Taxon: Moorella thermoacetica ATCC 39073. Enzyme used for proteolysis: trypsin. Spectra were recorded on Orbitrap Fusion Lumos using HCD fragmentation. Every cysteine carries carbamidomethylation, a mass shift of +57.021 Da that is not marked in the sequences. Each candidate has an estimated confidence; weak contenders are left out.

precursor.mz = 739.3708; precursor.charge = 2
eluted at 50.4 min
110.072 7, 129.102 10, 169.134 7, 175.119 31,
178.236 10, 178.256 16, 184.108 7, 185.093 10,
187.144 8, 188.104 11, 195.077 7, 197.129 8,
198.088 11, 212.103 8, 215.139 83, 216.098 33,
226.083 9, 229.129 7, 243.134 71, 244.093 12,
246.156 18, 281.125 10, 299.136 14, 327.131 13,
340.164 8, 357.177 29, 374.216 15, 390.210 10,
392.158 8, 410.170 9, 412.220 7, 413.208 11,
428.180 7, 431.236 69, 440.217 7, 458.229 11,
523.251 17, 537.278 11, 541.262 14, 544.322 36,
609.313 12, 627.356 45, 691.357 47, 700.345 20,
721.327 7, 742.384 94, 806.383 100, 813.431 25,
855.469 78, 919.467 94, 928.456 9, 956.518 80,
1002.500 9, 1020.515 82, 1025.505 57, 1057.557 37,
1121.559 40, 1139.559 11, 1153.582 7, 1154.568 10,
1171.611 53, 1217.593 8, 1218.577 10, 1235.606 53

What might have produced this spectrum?
LENTTLDM(ox)LGQAR
How sure: firm, 99%
Other contenders: none

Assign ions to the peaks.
[(175.12, "y1"), (188.10, "int(NT-28)"), (198.09, "int(NT-18)"), (215.14, "a2"), (216.10, "int(NT)"), (226.08, "int(EN-18)"), (229.13, "y2-17"), (243.13, "b2"), (244.09, "int(EN)"), (246.16, "y2"), (357.18, "b3"), (374.22, "y3"), (431.24, "y4"), (440.22, "b4-18"), (458.23, "b4"), (541.26, "b5-18"), (544.32, "y5"), (627.36, "y6-64"), (691.36, "y6"), (742.38, "y7-64"), (806.38, "y7"), (855.47, "y8-64"), (919.47, "y8"), (956.52, "y9-64"), (1002.50, "y9-18"), (1020.52, "y9"), (1121.56, "y10"), (1171.61, "y11-64"), (1217.59, "y11-18"), (1218.58, "y11-17"), (1235.61, "y11")]

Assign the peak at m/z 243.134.
At m/z 243.134: b2, corresponding to the first 2 residues (LE), charge 1+.

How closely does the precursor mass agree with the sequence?
The deviation from the calculated m/z of 739.3694 is +1.9 ppm.

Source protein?
Chaperonin GroEL 2 (groEL2, Q2RGL8), residues 307 to 319 (shared; other genes: 2).

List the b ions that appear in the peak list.
b2, b3 and b4.